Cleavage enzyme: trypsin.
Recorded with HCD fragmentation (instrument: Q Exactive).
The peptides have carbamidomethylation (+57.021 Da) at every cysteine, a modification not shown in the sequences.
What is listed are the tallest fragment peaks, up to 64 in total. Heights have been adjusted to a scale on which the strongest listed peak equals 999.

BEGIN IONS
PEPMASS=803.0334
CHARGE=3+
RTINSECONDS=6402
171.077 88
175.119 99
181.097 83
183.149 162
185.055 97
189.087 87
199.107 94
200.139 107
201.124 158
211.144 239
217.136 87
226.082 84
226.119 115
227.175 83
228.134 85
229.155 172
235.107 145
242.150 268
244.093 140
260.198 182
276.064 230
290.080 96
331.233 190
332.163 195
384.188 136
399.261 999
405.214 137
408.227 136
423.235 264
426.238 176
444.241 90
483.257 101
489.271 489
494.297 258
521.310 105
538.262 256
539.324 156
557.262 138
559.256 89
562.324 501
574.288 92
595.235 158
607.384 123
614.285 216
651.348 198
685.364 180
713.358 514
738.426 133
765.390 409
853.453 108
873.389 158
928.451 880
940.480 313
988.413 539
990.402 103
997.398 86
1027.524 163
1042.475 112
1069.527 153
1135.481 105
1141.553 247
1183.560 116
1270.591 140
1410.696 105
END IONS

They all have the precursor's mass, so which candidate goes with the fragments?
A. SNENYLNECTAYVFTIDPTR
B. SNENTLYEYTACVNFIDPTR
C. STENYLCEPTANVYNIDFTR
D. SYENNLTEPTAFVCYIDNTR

C, STENYLCEPTANVYNIDFTR. Looking at matched b and y ions, we get 1 for A, 1 for B, 12 for C and 1 for D.

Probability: 0.99
Ions assigned: 175.12 -> y1 +R, 423.24 -> y3 +FT, 538.26 -> y4 +D, 651.35 -> y5 +I, 765.39 -> y6 +N, 928.45 -> y7 +Y, 1027.52 -> y8 +V, 1141.55 -> y9 +N, 1410.70 -> y12 +PTA, 189.09 -> b2 +ST, 595.24 -> b5 +ENY, 997.40 -> b8 +LCE, 171.08 -> b2-H2O, 384.19 -> internal PTAN, 483.26 -> internal PTANV